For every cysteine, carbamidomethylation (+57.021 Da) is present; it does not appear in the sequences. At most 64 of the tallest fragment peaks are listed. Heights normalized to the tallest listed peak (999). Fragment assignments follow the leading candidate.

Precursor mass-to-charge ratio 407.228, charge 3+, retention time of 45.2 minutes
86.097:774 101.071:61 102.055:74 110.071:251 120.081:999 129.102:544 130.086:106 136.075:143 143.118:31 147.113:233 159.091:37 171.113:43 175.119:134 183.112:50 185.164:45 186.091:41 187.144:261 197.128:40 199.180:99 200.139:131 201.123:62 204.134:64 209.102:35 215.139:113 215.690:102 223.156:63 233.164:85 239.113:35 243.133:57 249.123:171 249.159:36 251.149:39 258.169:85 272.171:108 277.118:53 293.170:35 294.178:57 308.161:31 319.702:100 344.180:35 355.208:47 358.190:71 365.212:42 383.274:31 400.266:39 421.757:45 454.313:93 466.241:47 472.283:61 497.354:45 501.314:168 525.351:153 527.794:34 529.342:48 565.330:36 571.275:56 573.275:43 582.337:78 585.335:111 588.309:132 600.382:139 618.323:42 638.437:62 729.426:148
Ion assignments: 175.119 -> y1, 272.171 -> y2, 400.266 -> y3, 501.314 -> y4, 600.382 -> y5, 729.426 -> y6, 365.212 -> y6^2+, 421.757 -> y7^2+, 472.283 -> y8^2+, 277.118 -> b2, 527.794 -> y9-H2O^2+, 466.241 -> b8-NH3^2+, 249.123 -> a2, 183.112 -> VT-H2O internal, 187.144 -> TL-CO internal, 197.128 -> TL-H2O internal, 201.123 -> VT internal, 215.139 -> TL internal, 243.133 -> LE internal, 344.180 -> ETL internal, 86.097 -> immonium L/I, 102.055 -> immonium E, 120.081 -> immonium F
Peptide matches:
1) FETLEVTKPR - very high
Molecular formula: C55H90N14O17
Calculated monoisotopic mass: 1218.6608 Da
Bonds covered: 8 of 9
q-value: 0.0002
Residues whose order the peaks leave open: F1-E2

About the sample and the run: The enzyme used for digestion was trypsin. MS2 spectra: HCD, acquired on Q Exactive HF-X.